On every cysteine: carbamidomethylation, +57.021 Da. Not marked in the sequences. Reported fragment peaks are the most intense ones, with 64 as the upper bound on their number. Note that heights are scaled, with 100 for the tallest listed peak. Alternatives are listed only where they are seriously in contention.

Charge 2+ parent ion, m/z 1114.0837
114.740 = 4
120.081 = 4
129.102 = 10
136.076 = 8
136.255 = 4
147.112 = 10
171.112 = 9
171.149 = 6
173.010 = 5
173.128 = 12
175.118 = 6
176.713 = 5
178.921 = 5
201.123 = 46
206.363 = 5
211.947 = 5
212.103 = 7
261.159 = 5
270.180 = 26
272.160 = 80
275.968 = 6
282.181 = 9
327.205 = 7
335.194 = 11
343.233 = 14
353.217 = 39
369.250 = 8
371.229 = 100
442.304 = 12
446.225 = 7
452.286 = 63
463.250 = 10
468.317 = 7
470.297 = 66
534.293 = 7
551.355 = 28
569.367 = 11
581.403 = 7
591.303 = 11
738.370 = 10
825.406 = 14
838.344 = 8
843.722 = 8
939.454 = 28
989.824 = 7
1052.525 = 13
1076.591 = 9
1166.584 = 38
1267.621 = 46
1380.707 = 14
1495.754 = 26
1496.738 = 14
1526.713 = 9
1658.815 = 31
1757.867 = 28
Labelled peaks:
147.112  y1+
335.194  y3+
463.250  y4+
591.303  y5+
738.370  y6+
825.406  y7+
939.454  y8+
1052.525  y9+
1166.584  y10+
1267.621  y11+
1380.707  y12+
1495.754  y13+
1658.815  y14+
1757.867  y15+
201.123  b2+
272.160  b3+
371.229  b4+
470.297  b5+
569.367  b6+
129.102  y1-H2O+
446.225  y4-NH3+
353.217  b4-H2O+
452.286  b5-H2O+
551.355  b6-H2O+
173.128  a2+
343.233  a4+
442.304  a5+
171.112  internal VA
270.180  internal VAV
369.250  internal VAVV
120.081  imm. F
136.076  imm. Y
Leading candidate: TVAVVVYDITNLNSFQQTSK
Reliability: secure
Modified residues: none
Formula: C99H159N25O33
Precursor error: -0.2 ppm
Bonds covered: 17 of 19
Protein's organism: Homo sapiens
Observed mass: 2226.153 Da
Residues whose order the peaks leave open: T1-V2, T18-S19

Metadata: The biological material was derived from Homo sapiens. Precursors were fragmented using HCD.